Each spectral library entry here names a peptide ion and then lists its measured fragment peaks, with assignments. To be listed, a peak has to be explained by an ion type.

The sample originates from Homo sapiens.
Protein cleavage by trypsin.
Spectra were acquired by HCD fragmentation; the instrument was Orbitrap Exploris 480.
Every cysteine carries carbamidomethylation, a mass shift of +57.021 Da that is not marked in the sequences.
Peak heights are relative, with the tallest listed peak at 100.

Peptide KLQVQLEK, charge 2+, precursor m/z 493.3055
129.102 <100> [y1-H2O+] / 130.086 <15> [y1-NH3+] / 147.113 <32> [y1+] / 224.177 <3> [b2-H2O+] / 225.160 <4> [b2-NH3+] /
242.188 <6> [b2+] / 258.145 <9> [y2-H2O+] / 276.156 <8> [y2+] / 353.221 <3> [b3-NH3+] / 370.248 <3> [b3+] /
389.240 <5> [y3+] / 484.795 <19> [parent-NH3++] / 517.299 <6> [y4+] / 597.372 <5> [b5+] / 616.369 <12> [y5+] /
726.407 <5> [y6-H2O+] / 727.401 <13> [y6-NH3+] / 744.428 <35> [y6+] / 839.502 <10> [b7+] / 857.510 <39> [y7+]
Conf.: secure

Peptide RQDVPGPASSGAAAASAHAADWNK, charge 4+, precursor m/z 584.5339
169.097 <6> [int. PA] / 200.103 <14> [int. GAA] / 216.099 <7> [int. SGA] / 226.119 <6> [int. GPA] / 261.157 <7> [y2+] /
323.174 <5> [int. PGPA] / 327.172 <5> [b6++] / 375.699 <8> [b7++] / 400.194 <31> [b3+] / 447.235 <9> [y3+] /
499.263 <46> [b4+] / 535.755 <6> [y10++] / 571.269 <8> [y11++] / 606.793 <10> [y12++] / 633.302 <6> [y5+] /
653.337 <100> [b6+] / 670.821 <13> [y14++] / 704.339 <9> [y6+] / 714.337 <10> [y15++] / 757.852 <12> [y16++] /
821.423 <10> [b8+] / 841.390 <10> [y7+] / 912.432 <6> [y8+] / 999.468 <13> [y9+] / 1070.498 <14> [y10+] /
1141.542 <9> [y11+] / 1212.568 <6> [y12+]
Conf.: secure

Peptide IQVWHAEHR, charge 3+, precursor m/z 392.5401
159.091 <27> [immonium W] / 175.119 <68> [y1+] / 225.124 <15> [b2-NH3+] / 242.149 <36> [b2+] / 312.178 <61> [y2+] /
325.163 <74> [y5++] / 409.689 <16> [y6-NH3++] / 418.201 <53> [y6++] / 423.213 <16> [y3-H2O+] / 441.222 <28> [y3+] /
467.736 <40> [y7++] / 512.259 <97> [y4+] / 522.760 <29> [y8-H2O++] / 523.253 <99> [y8-NH3++] / 531.765 <24> [y8++] /
649.317 <100> [y5+] / 835.395 <62> [y6+]
Conf.: secure